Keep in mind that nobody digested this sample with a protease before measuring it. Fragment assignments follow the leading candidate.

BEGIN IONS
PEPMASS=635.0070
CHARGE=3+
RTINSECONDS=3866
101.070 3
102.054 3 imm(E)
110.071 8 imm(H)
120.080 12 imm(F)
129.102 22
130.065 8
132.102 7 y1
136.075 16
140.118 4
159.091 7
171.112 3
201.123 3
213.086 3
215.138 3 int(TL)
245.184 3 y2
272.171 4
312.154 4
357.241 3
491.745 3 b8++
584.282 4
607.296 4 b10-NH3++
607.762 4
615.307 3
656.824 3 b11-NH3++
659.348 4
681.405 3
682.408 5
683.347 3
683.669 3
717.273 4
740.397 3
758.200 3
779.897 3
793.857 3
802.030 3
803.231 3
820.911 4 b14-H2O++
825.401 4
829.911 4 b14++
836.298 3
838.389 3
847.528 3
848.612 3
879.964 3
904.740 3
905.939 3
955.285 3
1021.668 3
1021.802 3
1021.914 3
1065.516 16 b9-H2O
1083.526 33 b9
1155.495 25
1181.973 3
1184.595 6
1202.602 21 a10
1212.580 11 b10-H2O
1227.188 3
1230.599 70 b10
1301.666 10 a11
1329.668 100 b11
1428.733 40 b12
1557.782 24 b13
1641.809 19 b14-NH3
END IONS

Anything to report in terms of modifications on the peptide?
None.

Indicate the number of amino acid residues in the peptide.
The peptide is 16 residues long.

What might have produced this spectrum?
NAIRHFENTFVVETLI - almost certain